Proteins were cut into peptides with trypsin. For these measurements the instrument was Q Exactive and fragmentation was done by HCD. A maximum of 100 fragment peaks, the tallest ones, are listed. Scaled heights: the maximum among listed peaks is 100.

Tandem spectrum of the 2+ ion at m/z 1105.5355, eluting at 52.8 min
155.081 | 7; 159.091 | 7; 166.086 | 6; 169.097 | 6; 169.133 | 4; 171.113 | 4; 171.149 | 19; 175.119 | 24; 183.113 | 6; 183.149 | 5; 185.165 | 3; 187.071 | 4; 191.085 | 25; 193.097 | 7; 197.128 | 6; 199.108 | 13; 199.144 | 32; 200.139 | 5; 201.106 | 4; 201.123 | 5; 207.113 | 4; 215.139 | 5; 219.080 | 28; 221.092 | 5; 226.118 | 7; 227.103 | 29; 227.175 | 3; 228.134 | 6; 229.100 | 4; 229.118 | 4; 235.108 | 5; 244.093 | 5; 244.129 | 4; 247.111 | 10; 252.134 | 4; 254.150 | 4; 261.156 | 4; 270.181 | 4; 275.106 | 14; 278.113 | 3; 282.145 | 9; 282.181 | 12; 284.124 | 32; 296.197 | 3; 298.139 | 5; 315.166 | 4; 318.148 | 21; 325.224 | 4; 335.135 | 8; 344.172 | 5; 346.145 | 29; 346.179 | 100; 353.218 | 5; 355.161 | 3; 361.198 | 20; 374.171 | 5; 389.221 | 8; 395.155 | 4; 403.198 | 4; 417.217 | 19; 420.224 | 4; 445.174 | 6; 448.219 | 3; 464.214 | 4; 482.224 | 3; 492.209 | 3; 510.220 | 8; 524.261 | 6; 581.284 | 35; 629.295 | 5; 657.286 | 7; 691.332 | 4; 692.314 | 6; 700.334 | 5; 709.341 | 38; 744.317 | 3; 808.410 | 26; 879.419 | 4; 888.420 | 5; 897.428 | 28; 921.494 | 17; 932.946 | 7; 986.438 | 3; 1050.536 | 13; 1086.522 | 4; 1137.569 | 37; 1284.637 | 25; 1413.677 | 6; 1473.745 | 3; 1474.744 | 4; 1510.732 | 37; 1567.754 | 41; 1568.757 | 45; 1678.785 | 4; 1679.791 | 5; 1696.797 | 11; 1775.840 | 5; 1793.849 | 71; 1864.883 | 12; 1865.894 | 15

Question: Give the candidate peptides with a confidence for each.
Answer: VVM(+15.99)APEGPEFSELVQGYWR, 99%

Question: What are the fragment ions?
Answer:
y1 175.119
y2 361.198
y3 524.261
y4 581.284
y5 709.341
y6 808.410
y7 921.494
y8 1050.536
y9 1137.569
y10 1284.637
y11 1413.677
y12 1510.732
y13 1567.754
y14 1696.797
y15 1793.849
y15++ 897.428
y16 1864.883
y16++ 932.946
b2 199.144
b3 346.179
b4 417.217
b7 700.334
y2-NH3 344.172
y5-NH3 692.314
y14-H2O 1678.785
y15-H2O 1775.840
y15-H2O++ 888.420
b3-CH4SO 282.181
b4-CH4SO 353.218
a2 171.149
a4 389.221
internal GP 155.081
internal AP 169.097
internal EG 187.071
internal M(+15.99)A-CO 191.085
internal GY-CO 193.097
internal PE-CO 199.108
internal VQ-CO 200.139
internal FS-CO 207.113
internal M(+15.99)A 219.080
internal GY 221.092
internal PE 227.103
internal VQ 228.134
internal FS 235.108
internal VM(+15.99) 247.111
internal PEG 284.124
internal APE 298.139
internal VM(+15.99)A 318.148
internal APEG 355.161
internal PEF 374.171
internal M(+15.99)APE 445.174
internal VQGY 448.219
internal PEGPE 510.220
internal PEGPEF 657.286
imm. W 159.091
y13 isotope 1568.757
y14-H2O isotope 1679.791
y16 isotope 1865.894

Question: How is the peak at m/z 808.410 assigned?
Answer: m/z 808.410 is labelled y6, which refers to the last 6 residues (VQGYWR), charge 1+.

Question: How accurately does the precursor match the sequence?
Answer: The calculated m/z equals 1105.5330; accordingly, the error equals +2.3 ppm.

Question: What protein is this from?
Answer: Aldo/keto reductase (VSAL_II0467, B6ER90), residues 4 to 22.

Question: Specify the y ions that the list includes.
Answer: y1, y2, y3, y4, y5, y6, y7, y8, y9, y10, y11, y12, y13, y14, y15 and y16.